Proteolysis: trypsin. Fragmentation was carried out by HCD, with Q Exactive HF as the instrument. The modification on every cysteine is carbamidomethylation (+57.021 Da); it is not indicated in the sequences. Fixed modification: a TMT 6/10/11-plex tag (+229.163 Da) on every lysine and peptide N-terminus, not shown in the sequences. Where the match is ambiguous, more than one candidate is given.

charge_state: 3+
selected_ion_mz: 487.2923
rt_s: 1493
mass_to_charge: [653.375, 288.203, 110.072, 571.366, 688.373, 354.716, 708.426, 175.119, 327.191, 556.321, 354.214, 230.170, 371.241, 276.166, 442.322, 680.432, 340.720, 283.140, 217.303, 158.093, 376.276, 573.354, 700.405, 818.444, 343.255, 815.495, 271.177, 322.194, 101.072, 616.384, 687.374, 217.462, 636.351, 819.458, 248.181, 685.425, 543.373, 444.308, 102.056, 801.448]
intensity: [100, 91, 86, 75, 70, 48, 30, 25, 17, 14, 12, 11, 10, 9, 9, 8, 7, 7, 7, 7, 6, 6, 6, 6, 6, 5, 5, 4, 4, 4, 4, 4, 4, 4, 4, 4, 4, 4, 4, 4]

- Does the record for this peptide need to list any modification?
  No modifications to list.

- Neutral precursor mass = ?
  Computed: 1458.855 Da. Method: (m/z − 1.00728) × 3.

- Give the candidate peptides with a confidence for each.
  LVEHVPGQPVR (very strong, 99%)

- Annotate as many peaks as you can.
  175.119,y1
371.241,y3
556.321,y5
653.375,y6
327.191,y6^2+
343.255,b1
442.322,b2
571.366,b3
708.426,b4
354.716,b4^2+
158.093,y1-NH3
354.214,y3-NH3
636.351,y6-NH3
543.373,a3
680.432,a4
283.140,int. PGQ
101.072,imm(Q)
102.056,imm(E)
110.072,imm(H)
230.170,whole tag